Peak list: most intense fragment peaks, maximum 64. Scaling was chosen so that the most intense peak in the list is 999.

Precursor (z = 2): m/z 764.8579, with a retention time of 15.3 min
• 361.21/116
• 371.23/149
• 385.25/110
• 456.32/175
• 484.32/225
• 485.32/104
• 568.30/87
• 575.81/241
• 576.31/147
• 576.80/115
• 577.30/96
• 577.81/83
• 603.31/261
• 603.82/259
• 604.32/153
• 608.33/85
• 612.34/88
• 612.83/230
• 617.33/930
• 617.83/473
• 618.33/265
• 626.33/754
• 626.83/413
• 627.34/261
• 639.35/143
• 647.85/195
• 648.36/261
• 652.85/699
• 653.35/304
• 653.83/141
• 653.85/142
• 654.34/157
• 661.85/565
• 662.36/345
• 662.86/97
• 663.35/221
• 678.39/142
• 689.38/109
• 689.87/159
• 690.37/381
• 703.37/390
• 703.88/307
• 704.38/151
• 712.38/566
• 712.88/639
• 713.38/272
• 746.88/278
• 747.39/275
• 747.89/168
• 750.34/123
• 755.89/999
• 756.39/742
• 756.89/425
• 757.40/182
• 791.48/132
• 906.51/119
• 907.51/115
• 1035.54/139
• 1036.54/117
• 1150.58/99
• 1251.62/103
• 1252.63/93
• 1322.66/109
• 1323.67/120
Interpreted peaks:
b4	371.23
b5 +L	484.32
b7 +GH	678.39
b8 +L	791.48
b9 +D	906.51
b10 +E	1035.54
b11 +D	1150.58
b12 +T	1251.62
b12^2	626.33
b13 +A	1322.66
b13^2	661.85
b14^2 +T	712.38
y4-H2O	361.21
a5	456.32
precursor-H2O^2	755.89
b12+i	1252.63
Rank 1: VGDVLGHLDEDTATS (very high)
Elemental formula: C63H101N17O27
Calculated mass: 1527.7053 Da
Matched intensity: 27%
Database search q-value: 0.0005
Protein: E3 ubiquitin-protein ligase RSP5 (RSP5, P39940)
Location: 91-105
Specificity: one end was not made by the enzyme

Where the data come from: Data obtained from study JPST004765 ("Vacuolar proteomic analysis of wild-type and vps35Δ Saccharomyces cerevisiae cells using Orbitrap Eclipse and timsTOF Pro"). Source species: Saccharomyces cerevisiae. Label-free proteomics of vacuoles isolated from wild-type and vps35Δ (retromer-deficient) Saccharomyces cerevisiae BY4741 cells harvested at stationary phase. The aim is to identify retromer cargoes that accumulate on vacuoles when retromer fails and that promote vacuolar membrane curvature linked to lipid droplet degradation. Sample details: strain: BY4741; material: isolated vacuoles; genotype: vps35 deletion; time: stationary phase. Enzymatic digestion was performed using trypsin. Fragments were measured at unit resolution, so match them within 0.5 m/z.